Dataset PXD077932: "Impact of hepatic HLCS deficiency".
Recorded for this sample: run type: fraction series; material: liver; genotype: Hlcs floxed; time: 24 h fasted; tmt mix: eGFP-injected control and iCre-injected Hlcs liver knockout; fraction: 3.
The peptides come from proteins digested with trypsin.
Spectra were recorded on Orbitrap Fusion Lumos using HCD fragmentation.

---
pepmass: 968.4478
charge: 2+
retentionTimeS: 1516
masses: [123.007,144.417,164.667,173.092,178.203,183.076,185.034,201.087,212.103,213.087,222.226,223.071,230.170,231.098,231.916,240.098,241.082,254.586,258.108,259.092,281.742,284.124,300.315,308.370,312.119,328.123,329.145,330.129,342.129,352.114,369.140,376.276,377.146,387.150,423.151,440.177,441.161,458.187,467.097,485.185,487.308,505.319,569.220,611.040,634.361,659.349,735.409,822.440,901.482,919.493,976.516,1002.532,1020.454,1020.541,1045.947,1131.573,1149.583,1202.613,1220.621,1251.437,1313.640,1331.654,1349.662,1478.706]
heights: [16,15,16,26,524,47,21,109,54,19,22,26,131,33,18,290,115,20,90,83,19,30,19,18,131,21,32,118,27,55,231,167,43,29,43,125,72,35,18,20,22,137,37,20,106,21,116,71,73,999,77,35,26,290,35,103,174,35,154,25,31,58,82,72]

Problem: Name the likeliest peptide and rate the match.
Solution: EQEAEEAETPSTEEK(tmt), 0.99

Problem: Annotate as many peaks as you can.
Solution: 376.276 -> y1, 505.319 -> y2, 634.361 -> y3, 735.409 -> y4, 822.440 -> y5, 919.493 -> y6, 1020.541 -> y7, 1149.583 -> y8, 1220.621 -> y9, 1349.662 -> y10, 1478.706 -> y11, 258.108 -> b2, 387.150 -> b3, 458.187 -> b4, 487.308 -> y2-H2O, 901.482 -> y6-H2O, 1002.532 -> y7-H2O, 1131.573 -> y8-H2O, 1202.613 -> y9-H2O, 1331.654 -> y10-H2O, 240.098 -> b2-H2O, 241.082 -> b2-NH3, 369.140 -> b3-H2O, 440.177 -> b4-H2O, 441.161 -> b4-NH3, 569.220 -> b5-H2O, 173.092 -> internal EA-CO, 183.076 -> internal EA-H2O, 201.087 -> internal EA, 213.087 -> internal ET-H2O, 231.098 -> internal ET, 259.092 -> internal EE, 312.119 -> internal EAE-H2O, 329.145 -> internal QEA, 330.129 -> internal EAE, 230.170 -> cleaved tag

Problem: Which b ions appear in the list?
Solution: b2, b3 and b4.